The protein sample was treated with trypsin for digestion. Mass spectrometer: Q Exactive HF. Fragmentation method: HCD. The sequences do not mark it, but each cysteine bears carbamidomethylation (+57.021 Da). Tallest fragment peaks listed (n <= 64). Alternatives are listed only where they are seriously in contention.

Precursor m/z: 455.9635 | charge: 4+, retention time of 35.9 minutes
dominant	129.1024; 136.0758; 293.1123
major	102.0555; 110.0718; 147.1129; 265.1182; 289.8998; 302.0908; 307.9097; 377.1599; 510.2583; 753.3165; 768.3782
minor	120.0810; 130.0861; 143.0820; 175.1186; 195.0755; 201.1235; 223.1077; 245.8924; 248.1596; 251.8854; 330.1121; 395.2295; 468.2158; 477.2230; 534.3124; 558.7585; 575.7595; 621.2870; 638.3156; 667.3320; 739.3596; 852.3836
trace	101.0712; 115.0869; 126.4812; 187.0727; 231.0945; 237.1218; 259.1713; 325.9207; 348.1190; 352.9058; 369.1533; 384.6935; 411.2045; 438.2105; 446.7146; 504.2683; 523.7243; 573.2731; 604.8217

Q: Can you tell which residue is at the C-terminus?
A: K (lysine).

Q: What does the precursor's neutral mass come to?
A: Take the m/z, subtract 1.00728, multiply what remains by 4, and you get 1819.825 Da.

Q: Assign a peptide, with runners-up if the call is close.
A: KGHDGEEVTETQDFTK
How sure: firm, 99%

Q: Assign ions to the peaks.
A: 101.0712 (imm(Q)), 102.0555 (imm(E)), 110.0718 (imm(H)), 120.0810 (imm(F)), 129.1024 (y_1-H2O), 130.0861 (y_1-NH3), 147.1129 (y_1), 248.1596 (y_2), 377.1599 (b_7²⁺), 395.2295 (y_3), 438.2105 (b_4), 468.2158 (b_9-H2O²⁺), 477.2230 (b_9²⁺), 510.2583 (y_4), 621.2870 (y_5-NH3), 638.3156 (y_5), 739.3596 (y_6), 753.3165 (b_7), 852.3836 (b_8)